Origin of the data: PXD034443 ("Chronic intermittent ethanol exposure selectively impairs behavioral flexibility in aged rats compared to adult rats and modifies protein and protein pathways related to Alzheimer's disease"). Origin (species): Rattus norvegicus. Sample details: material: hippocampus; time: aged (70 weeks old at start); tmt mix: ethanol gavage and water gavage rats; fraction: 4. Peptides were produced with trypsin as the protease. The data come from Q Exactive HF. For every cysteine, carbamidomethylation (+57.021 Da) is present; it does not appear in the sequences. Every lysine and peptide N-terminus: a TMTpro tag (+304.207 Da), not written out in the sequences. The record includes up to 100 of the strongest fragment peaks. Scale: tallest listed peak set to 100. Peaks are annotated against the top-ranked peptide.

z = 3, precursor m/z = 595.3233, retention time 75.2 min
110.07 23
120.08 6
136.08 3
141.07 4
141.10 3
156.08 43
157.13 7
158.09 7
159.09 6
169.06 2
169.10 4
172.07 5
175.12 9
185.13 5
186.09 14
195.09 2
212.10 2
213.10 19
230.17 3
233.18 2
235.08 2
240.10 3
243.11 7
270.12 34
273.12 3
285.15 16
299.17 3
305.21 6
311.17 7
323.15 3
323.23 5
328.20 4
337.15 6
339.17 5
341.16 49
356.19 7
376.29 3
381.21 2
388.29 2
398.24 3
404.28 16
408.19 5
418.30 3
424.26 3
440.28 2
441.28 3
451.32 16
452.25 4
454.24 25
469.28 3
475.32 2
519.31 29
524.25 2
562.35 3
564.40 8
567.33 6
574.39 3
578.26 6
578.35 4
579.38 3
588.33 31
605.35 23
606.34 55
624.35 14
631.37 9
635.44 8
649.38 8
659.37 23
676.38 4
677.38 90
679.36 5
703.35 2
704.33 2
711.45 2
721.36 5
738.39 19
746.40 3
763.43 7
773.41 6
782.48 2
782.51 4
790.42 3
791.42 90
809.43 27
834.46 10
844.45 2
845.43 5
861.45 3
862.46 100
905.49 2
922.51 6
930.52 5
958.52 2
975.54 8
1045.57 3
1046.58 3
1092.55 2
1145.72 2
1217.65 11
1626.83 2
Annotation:
* 156.08 = y(1) +H
* 213.10 = y(2) +G
* 270.12 = y(3) +G
* 341.16 = y(4) +A
* 454.24 = y(5) +I
* 567.33 = y(6) +L
* 624.35 = y(7) +G
* 738.39 = y(8) +N
* 809.43 = y(9) +A
* 922.51 = y(10) +L
* 404.28 = b(1) +V
* 519.31 = b(2) +D
* 606.34 = b(3) +S
* 677.38 = b(4) +A
* 791.42 = b(5) +N
* 862.46 = b(6) +A
* 975.54 = b(7) +L
* 1046.58 = b(8) +A
* 1217.65 = b(10) +NG
* 195.09 = y(2)-18
* 323.15 = y(4)-18
* 721.36 = y(8)-17
* 905.49 = y(10)-17
* 588.33 = b(3)-18
* 659.37 = b(4)-18
* 773.41 = b(5)-18
* 844.45 = b(6)-18
* 845.43 = b(6)-17
* 958.52 = b(7)-17
* 376.29 = a(1)
* 578.35 = a(3)
* 649.38 = a(4)
* 763.43 = a(5)
* 834.46 = a(6)
* 157.13 = int. AL-28
* 158.09 = int. AN-28
* 172.07 = int. NG
* 185.13 = int. AL
* 186.09 = int. AN
* 243.11 = int. ANG
* 273.12 = int. SAN
* 299.17 = int. NAL
* 356.19 = int. LANG
* 398.24 = int. NGLI
* 110.07 = immonium H
* 305.21 = whole tag
Possible identities:
1. VDSANALANGLIAGGH (prob. 99%)
PTMs: only the fixed ones; Elemental formula: C70[13C]7H127N21[15N]2O25; Error: -3.8 ppm; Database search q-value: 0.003; From protein: Spectrin beta chain, non-erythrocytic 2 (Sptbn2, Q9QWN8); Residues: 1751-1766; Organism: Rattus norvegicus; Measured neutral mass: 1782.948 Da; Termini: one end was not made by the enzyme